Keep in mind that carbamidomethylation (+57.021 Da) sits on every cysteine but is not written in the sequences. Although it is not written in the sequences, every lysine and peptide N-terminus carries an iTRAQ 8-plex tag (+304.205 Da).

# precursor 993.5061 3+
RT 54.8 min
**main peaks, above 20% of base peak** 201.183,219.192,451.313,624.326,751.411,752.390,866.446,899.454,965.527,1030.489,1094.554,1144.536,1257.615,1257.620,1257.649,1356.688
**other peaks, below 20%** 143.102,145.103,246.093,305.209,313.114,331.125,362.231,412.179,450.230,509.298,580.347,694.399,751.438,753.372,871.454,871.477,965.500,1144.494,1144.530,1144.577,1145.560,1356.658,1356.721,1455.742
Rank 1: GFDQFMNLVVDNTVEVN[Deamidated]GNEK (secure, 99%)
Theoretical neutral mass: 2977.4953 Da
Cleavages seen: 17 of 20
Neutral mass: 2977.496 Da
Stretches of unproven order: D11-V14
Matched peaks: 451.313 (y1); 580.347 (y2); 694.399 (y3); 751.411 (y4); 866.446 (y5); 965.527 (y6); 1094.554 (y7); 362.231 (b1); 509.298 (b2); 624.326 (b3); 752.390 (b4); 899.454 (b5); 1030.489 (b6); 1144.536 (b7); 1257.620 (b8); 1356.688 (b9); 1455.742 (b10); 753.372 (y11-18^2+); 871.454 (a5); 313.114 (int. DNT-18); 331.125 (int. DNT); 305.209 (intact tag)

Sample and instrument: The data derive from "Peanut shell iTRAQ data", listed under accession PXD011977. Species: Arachis hypogaea. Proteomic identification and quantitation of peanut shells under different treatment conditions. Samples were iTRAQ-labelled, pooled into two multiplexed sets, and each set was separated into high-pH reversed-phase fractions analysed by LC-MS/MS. Proteolysis was carried out with trypsin. Acquisition was done on TripleTOF 5600.